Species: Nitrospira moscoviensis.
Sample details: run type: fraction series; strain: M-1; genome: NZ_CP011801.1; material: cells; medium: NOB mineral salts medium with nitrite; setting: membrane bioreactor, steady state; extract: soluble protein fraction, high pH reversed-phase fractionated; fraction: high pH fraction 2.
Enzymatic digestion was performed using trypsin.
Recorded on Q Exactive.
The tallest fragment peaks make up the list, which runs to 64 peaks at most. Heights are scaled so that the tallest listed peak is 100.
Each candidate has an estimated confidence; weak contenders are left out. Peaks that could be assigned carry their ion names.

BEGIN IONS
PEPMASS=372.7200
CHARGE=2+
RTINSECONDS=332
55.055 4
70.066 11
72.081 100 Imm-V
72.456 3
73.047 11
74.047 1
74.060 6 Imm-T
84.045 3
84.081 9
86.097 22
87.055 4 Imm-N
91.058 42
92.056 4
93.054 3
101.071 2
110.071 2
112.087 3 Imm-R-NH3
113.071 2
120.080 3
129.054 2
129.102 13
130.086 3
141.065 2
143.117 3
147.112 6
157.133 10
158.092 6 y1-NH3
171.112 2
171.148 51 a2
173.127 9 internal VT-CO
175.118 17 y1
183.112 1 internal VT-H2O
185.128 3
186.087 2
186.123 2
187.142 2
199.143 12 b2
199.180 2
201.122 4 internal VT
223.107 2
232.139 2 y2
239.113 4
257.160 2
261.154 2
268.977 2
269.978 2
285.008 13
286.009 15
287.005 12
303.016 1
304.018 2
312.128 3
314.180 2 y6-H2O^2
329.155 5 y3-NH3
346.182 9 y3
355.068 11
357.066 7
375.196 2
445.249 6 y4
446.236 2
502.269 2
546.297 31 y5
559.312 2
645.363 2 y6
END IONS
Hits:
1) VVTVNGR (99%)
Formula: C31H57N11O10; Theoretical neutral mass: 743.4290 Da; Backbone bonds with an ion: 6 of 6; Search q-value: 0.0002; Neutral mass: 743.425 Da